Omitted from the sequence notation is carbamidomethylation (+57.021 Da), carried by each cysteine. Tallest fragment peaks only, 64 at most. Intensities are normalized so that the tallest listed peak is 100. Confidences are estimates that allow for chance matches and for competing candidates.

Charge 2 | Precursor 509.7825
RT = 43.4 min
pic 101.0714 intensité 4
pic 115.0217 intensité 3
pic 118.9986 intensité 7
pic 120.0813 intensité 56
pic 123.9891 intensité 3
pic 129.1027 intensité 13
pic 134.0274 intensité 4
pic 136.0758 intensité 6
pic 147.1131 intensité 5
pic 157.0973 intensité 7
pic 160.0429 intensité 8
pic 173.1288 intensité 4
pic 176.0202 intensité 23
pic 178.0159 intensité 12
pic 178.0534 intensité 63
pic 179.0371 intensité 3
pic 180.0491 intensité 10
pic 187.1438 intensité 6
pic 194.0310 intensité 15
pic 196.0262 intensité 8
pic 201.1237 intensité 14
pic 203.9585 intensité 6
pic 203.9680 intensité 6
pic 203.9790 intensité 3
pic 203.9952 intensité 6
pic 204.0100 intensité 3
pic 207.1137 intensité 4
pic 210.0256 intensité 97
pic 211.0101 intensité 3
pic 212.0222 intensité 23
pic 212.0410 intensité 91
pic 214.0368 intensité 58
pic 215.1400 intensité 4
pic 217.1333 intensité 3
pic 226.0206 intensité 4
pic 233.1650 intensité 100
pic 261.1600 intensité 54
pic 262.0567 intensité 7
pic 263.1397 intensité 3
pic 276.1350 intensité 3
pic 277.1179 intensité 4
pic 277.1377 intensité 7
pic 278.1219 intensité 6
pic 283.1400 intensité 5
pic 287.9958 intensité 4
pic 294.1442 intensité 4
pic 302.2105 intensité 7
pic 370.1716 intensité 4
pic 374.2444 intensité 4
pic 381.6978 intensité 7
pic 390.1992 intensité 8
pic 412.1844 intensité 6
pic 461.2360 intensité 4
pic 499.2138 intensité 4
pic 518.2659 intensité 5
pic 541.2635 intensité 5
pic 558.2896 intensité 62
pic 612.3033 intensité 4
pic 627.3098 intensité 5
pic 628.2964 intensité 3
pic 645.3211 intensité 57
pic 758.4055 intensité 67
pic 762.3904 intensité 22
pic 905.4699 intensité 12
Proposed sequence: LFISPANEK
Estimated probability: 99%
Mods: none
Calculated monoisotopic mass: 1017.5495 Da
Precursor error: +0.9 ppm
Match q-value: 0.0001
Source protein: Coiled-coil domain-containing protein 174 (CCDC174, Q6PII3)
Residues: 194-202
Measured neutral mass: 1017.550 Da
Order taken from the database: N7-E8
Peak assignments: 233.17 (a2), 758.41 (y7), 558.29 (y5), 645.32 (y6), 120.08 (imm F), 261.16 (b2), 201.12 (internal IS), 129.10 (y1-18), 905.47 (y8), 390.20 (y3), 412.18 (internal PANE), 541.26 (y5-17), 627.31 (y6-18), 283.14 (internal PAN), 147.11 (y1), 173.13 (internal IS-28), 461.24 (y4), 374.24 (b3), 370.17 (internal SPAN), 628.30 (y6-17)

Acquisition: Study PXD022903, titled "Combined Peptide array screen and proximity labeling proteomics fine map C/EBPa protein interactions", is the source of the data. Organism(s): Homo sapiens. Experimental condition: strain: NB4; material: cells; extract: neutravidin pulldown of biotinylated proteins; method: BioID, label-free DDA, Q Exactive HF-X. Protein digestion was performed with trypsin. These are HCD spectra.